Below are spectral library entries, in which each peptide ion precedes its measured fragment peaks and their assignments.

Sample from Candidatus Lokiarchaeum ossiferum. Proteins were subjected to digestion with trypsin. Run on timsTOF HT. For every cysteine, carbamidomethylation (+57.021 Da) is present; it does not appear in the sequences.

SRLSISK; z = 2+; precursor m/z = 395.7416
```text
- 209.104  1
- 213.623  2 b4-H2O 2+
- 216.124  2
- 216.137  1 y2-H2O
- 217.118  1 y2-NH3
- 227.111  6 b2-NH3
- 234.135  2
- 234.144  9 y2
- 244.137  4 b2
- 247.163  1
- 253.116  1
- 270.141  1
- 298.176  1
- 312.200  2
- 322.699  2
- 329.215  1 y3-H2O
- 329.226  3 a3
- 340.189  2
- 340.197  3 b3-NH3
- 343.714  2 y6-NH3 2+
- 347.228  2 y3
- 351.201  2
- 352.733  2
- 357.224  9 b3
- 372.224  1
- 372.728  1
- 378.214  1
- 378.219  1
- 378.229  2
- 378.740  2
- 379.723  1
- 382.203  1
- 386.657  1
- 386.727  1
- 386.736  14 precursor-H2O 2+
- 386.750  2
- 387.225  2 precursor-NH3 2+
- 398.235  1
- 400.269  2
- 409.218  7
- 410.242  1
- 414.243  6
- 416.241  2
- 416.260  15 a4
- 426.245  12 b4-H2O
- 427.234  5 b4-NH3
- 428.268  2
- 434.261  9 y4
- 443.276  2
- 444.254  63 b4
- 444.272  1
- 461.286  2
- 486.262  2
- 494.314  1
- 499.333  8
- 511.331  7
- 513.270  3
- 513.284  2
- 522.306  1
- 527.328  13
- 528.338  2
- 529.345  100 a5
- 530.322  1 y5-NH3
- 531.300  2
- 539.327  10 b5-H2O
- 541.323  1
- 541.348  2
- 542.344  2
- 547.346  10 y5
- 555.361  1
- 557.314  2
- 557.342  92 b5
- 563.259  2
- 574.370  2
- 575.346  1
- 575.366  1
- 598.377  2
- 599.370  2
- 600.353  2
- 600.381  9
- 614.346  1
- 614.364  11
- 614.377  1
- 616.358  2
- 616.377  36 a6
- 616.396  2
- 618.376  2
- 618.396  1
- 626.347  1
- 626.363  18 b6-H2O
- 626.375  2
- 643.381  2
- 643.389  2
- 643.398  2
- 644.355  2
- 644.374  62 b6
- 661.401  19
- 662.387  36
- 663.401  2
- 686.420  6 y6-NH3
```
ID confidence: firm

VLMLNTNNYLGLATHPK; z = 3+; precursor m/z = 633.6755
```text
- 211.108  5
- 286.152  5
- 299.176  8
- 329.178  4
- 344.201  10 b3
- 347.229  3
- 364.214  4
- 381.222  11 y3
- 409.659  4
- 412.197  8
- 418.746  4 y8 2+
- 442.698  5
- 443.222  10
- 447.700  4
- 448.265  4
- 463.258  4
- 466.709  4
- 478.743  4
- 480.258  8
- 481.917  4
- 482.270  13 y4
- 509.755  14
- 511.236  4
- 518.271  5
- 528.165  4
- 536.753  4
- 543.198  4
- 553.313  24 y5
- 554.299  7 b5-NH3
- 566.361  5
- 574.270  4
- 575.324  5
- 581.793  5
- 614.337  6 y11 2+
- 627.323  4
- 635.335  5
- 638.752  4
- 645.295  4
- 647.240  4
- 656.351  4 y12-NH3 2+
- 658.283  6
- 666.395  15 y6
- 671.283  5
- 688.303  7
- 692.320  5
- 692.329  5
- 703.868  4
- 713.370  6 y13-NH3 2+
- 714.359  5
- 718.861  4
- 720.320  6
- 721.861  5
- 721.876  20 y13 2+
- 723.416  100 y7
- 724.381  4
- 727.864  4
- 733.380  5
- 743.296  4
- 769.411  10 y14-H2O 2+
- 769.897  5 y14-NH3 2+
- 778.409  10 y14 2+
- 778.423  4
- 778.889  5
- 778.925  6
- 787.430  6
- 793.443  4
- 800.320  8
- 805.861  4
- 819.483  6 y8-NH3
- 835.338  4
- 835.421  16 y15-NH3 2+
- 835.912  7
- 836.503  37 y8
- 839.415  4
- 843.933  28 y15 2+
- 843.945  9
- 844.421  5
- 851.351  4
- 873.414  4
- 878.426  12
- 883.440  9 b8-NH3
- 884.430  5
- 892.458  4
- 900.472  14 b8
- 901.458  6
- 913.387  3
- 930.403  4
- 931.400  4
- 941.519  4
- 964.461  4
- 978.492  3
- 999.554  4
- 999.569  10 y9
- 1000.553  4
- 1004.450  4
- 1046.508  7 b9-NH3
- 1047.489  4
- 1063.508  4
- 1063.529  6 b9
- 1113.607  11 y10
```
ID confidence: firm

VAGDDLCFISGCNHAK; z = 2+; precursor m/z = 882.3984
```text
- 253.110  9
- 278.111  7
- 378.139  7
- 385.136  6
- 395.225  7
- 398.210  6
- 424.127  12
- 429.157  6
- 458.189  25 b5
- 472.193  11
- 472.199  6
- 482.216  7
- 541.219  7
- 543.262  7
- 543.283  13
- 553.259  9 b6-H2O
- 554.270  6
- 556.303  10
- 557.766  12
- 563.250  7
- 571.266  29 b6
- 572.277  8
- 597.858  7
- 600.199  9
- 604.314  11
- 626.899  8
- 627.213  10
- 629.282  8 y5
- 641.802  8
- 648.230  8
- 648.807  9
- 649.818  7
- 650.346  9
- 651.203  8
- 659.298  6
- 672.847  8
- 673.775  7
- 676.375  7
- 678.275  9
- 681.824  11
- 684.334  10
- 686.307  28 y6
- 687.275  9
- 690.292  6
- 701.330  8
- 702.369  7
- 702.891  8
- 705.838  9
- 707.857  10
- 708.285  6
- 713.047  10
- 724.843  8
- 731.302  39 b7
- 738.883  8
- 757.308  6
- 764.824  7 b14-H2O 2+
- 769.326  7
- 770.308  9
- 770.330  8
- 773.306  10
- 773.338  100 y7
- 774.327  15
- 774.819  9
- 797.343  57 y14 2+
- 804.451  6
- 806.448  7
- 824.332  6 y15-NH3 2+
- 828.349  7
- 833.366  12
- 833.428  7
- 839.318  8
- 841.880  11
- 848.373  8
- 861.439  8
- 873.387  11 precursor-H2O 2+
- 873.400  6
- 873.889  19 precursor-NH3 2+
- 874.880  6
- 874.894  25
- 874.929  12
- 875.477  7
- 878.356  6
- 878.378  21 b8
- 884.348  11
- 886.420  13 y8
- 959.536  7
- 991.449  8 b9
- 991.463  15
- 1018.411  6
- 1033.471  14 y9
- 1033.531  8
- 1034.488  13
- 1034.508  21
- 1077.511  8
- 1193.514  62 y10
- 1195.528  13
- 1200.633  8
- 1276.617  11
- 1294.620  7
- 1313.606  6
```
ID confidence: firm